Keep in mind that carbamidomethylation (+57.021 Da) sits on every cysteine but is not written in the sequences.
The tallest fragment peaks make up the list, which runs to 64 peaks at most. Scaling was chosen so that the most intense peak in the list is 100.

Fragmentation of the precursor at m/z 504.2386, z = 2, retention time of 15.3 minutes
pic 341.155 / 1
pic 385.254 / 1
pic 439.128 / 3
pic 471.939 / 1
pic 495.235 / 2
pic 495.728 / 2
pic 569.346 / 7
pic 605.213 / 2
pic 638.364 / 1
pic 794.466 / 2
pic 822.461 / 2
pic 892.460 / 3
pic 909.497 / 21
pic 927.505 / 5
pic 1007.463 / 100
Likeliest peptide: DRS[Phospho]PSPLR (prob. 90%)
Calculated monoisotopic mass: 1006.4597 Da
Mass error: +2.9 ppm
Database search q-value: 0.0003
Measured neutral mass: 1006.463 Da
Stretches of unproven order: D1-S3, P4-S5, P6-R8
Assignments: b3-H3PO4 = 341.16, y3 = 385.25, b3 = 439.13, prec-H2O++ = 495.24, prec-NH3++ = 495.73, y5 = 569.35, b5-H2O = 605.21, y6-H3PO4 = 638.36, y7-H3PO4 = 794.47, prec = 1007.46

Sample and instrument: The sample was sourced from Rattus rattus. Sample conditions: material: liver. Protease for the digest: trypsin. The mass spectrometer was TripleTOF 5600.